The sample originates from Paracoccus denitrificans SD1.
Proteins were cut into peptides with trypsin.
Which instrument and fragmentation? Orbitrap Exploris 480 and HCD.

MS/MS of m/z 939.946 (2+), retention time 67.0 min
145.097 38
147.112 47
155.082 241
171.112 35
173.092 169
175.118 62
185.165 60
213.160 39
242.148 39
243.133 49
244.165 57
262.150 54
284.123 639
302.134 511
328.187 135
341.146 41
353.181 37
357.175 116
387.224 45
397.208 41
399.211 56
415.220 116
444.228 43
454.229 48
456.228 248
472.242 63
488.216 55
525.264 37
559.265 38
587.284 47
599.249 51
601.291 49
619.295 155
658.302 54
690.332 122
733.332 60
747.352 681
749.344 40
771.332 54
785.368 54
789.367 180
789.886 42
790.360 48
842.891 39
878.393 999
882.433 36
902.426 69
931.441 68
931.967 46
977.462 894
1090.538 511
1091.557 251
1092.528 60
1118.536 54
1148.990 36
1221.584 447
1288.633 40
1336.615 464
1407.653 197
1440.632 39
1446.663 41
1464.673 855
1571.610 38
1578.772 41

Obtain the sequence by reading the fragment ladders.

The neutral mass is 1877.877 Da for the 2+ precursor at m/z 939.946.

y ladder, read from the C-terminal end, beginning with water plus a proton (19.018):
y1 175.118: +156.100 = R
y2 262.150: +87.032 = S
y3 399.211: +137.061 = H
y4 456.228: +57.017 = G
y5 619.295: +163.067 = Y
y6 690.332: +71.037 = A
y7 747.352: +57.020 = G
y8 878.393: +131.041 = M
y9 977.462: +99.069 = V
y10 1090.538: +113.076 = L/I
y11 1221.584: +131.046 = M
y12 1336.615: +115.031 = D
y13 1407.653: +71.038 = A
y14 1464.673: +57.020 = G
From the last y ion to the whole peptide (MH+): 414.21 = residues left unassigned

With a proton (1.007) as the starting point, the b ladder from the N-terminus reads:
b2 173.092: +172.085 = perhaps A + T (order unknown)
b3 302.134: +129.042 = E
b4 415.220: +113.086 = L/I
b5 472.242: +57.022 = G
b? 658.302: +186.060 = perhaps W, or A + D, or E + G (order unknown)
b? 902.426: +244.124 = perhaps F + P, or L/I + M (order unknown)

What the steps support is {172.085}ELGADMLVMGAYGHSR; they leave the rest open. Each L may be isoleucine.

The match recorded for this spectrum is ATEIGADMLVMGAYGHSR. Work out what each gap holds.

- AT: calculated 172.085, observed 172.085
Whole peptide: calculated 1877.876 Da, measured 1877.877.

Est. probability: 0.99
Labelled peaks: 145.097 -> a2, 155.082 -> b2-H2O, 171.112 -> internal IG, 173.092 -> b2, 175.118 -> y1, 185.165 -> internal LV-CO, 213.160 -> internal LV, 242.148 -> internal IGA, 243.133 -> internal EI, 262.150 -> y2, 284.123 -> b3-H2O, 302.134 -> b3, 357.175 -> internal IGAD, 387.224 -> a4, 397.208 -> b4-H2O, 399.211 -> y3, 415.220 -> b4, 454.229 -> b5-H2O, 456.228 -> y4, 472.242 -> b5, 525.264 -> b6-H2O, 601.291 -> y5-H2O, 619.295 -> y5, 658.302 -> b7, 690.332 -> y6, 747.352 -> y7, 771.332 -> b8-H2O, 878.393 -> y8, 902.426 -> b9, 931.441 -> precursor-NH3++, 977.462 -> y9, 1090.538 -> y10, 1221.584 -> y11, 1336.615 -> y12, 1407.653 -> y13, 1446.663 -> y14-H2O, 1464.673 -> y14